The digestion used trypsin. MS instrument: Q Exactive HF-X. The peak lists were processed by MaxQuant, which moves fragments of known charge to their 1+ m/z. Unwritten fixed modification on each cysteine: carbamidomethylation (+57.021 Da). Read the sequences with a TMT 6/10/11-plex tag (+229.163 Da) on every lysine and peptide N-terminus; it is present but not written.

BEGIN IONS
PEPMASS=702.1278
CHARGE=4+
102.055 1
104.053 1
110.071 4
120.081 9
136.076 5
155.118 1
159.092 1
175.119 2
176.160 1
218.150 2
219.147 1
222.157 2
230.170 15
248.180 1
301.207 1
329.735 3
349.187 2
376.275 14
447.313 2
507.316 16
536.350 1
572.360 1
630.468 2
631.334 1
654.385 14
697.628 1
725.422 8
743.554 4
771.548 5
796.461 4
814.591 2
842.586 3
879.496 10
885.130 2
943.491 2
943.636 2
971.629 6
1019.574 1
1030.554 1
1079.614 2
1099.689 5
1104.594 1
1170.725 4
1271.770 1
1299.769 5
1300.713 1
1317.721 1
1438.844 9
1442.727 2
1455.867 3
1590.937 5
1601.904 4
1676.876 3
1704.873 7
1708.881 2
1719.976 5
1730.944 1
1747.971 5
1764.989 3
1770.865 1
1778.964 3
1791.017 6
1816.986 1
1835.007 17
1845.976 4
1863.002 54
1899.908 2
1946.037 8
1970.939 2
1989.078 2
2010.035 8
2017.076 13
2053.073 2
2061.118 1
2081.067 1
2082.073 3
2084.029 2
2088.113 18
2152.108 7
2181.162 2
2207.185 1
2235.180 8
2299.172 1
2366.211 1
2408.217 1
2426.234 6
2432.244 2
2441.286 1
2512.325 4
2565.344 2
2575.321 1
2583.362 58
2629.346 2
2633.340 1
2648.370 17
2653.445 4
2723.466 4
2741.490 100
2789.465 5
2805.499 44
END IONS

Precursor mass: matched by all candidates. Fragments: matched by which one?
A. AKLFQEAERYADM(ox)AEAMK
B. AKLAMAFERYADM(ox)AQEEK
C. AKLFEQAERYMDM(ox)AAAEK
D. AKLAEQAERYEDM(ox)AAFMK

D = AKLAEQAERYEDM(ox)AAFMK.

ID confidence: confident, 99%
Assignments: immonium E = 102.06; immonium M = 104.05; immonium F = 120.08; immonium Y = 136.08; cleaved tag = 230.17; b1 = 301.21; b2++ = 329.74; y1 = 376.28; y2 = 507.32; a2 = 630.47; y3 = 654.39; precursor-H2O++++ = 697.63; y4 = 725.42; a3 = 743.55; b3 = 771.55; y5 = 796.46; a4 = 814.59; b4 = 842.59; y6-CH4SO = 879.50; y6 = 943.49; a5 = 943.64; b5 = 971.63; b6 = 1099.69; b7 = 1170.73; a8 = 1271.77; b8 = 1299.77; b9-NH3 = 1438.84; y10-CH4SO = 1442.73; b9 = 1455.87; b10-NH3 = 1601.90; a11 = 1719.98; b11-NH3 = 1730.94; b11 = 1747.97; y13-CH4SO = 1770.87; a12 = 1835.01; b12-NH3 = 1845.98; b12 = 1863.00; y14-CH4SO = 1899.91; b13-CH4SO = 1946.04; y15-CH4SO = 1970.94; b13 = 2010.04; b14-CH4SO = 2017.08; a14 = 2053.07; b14 = 2081.07; y16-CH4SO = 2084.03; b15-CH4SO = 2088.11; b15 = 2152.11; b16-CH4SO = 2235.18; b16 = 2299.17; b17-CH4SO = 2366.21; y17-CH4SO = 2441.29; precursor = 2805.50